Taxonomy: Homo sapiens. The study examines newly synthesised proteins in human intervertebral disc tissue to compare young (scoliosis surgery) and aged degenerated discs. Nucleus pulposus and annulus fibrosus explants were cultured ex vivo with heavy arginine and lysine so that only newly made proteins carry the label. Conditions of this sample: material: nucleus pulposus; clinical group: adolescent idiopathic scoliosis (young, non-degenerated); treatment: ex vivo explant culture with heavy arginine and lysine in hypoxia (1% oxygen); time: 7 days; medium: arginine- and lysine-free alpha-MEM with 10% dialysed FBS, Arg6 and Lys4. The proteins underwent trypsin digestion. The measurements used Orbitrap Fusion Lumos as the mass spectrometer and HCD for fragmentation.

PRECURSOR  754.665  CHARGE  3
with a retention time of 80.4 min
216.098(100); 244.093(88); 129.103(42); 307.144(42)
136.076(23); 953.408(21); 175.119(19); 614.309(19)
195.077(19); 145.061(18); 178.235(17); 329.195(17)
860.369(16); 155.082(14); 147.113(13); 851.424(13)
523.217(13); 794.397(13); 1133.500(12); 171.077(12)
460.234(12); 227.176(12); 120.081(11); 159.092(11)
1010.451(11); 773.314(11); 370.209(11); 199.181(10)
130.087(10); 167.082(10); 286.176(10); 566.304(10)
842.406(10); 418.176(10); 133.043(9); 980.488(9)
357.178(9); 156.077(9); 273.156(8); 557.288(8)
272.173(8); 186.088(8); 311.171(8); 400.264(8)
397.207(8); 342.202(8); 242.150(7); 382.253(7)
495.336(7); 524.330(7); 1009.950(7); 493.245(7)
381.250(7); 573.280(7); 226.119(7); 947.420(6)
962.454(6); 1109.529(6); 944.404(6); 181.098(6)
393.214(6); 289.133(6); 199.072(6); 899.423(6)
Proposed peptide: (cam)-DAIWTERPFNSDSYSEC(cam)K - 0.35; alternatively something else - 0.65
Peak identities: immonium F 120.081; y1-H2O 129.103; y1-NH3 130.087; immonium C(cam) 133.043; immonium Y 136.076; a1 145.061; y1 147.113; immonium W 159.092; a2 216.098; b2 244.093; y2-H2O 289.133; y2 307.144; b3 357.178; y3-H2O 418.176; y4 523.217; int(WTER) 573.280; y6 773.314; y14++ 860.369; y15-H2O++ 944.404; y15++ 953.408; y16++ 1009.950; y16++ isotope 1010.451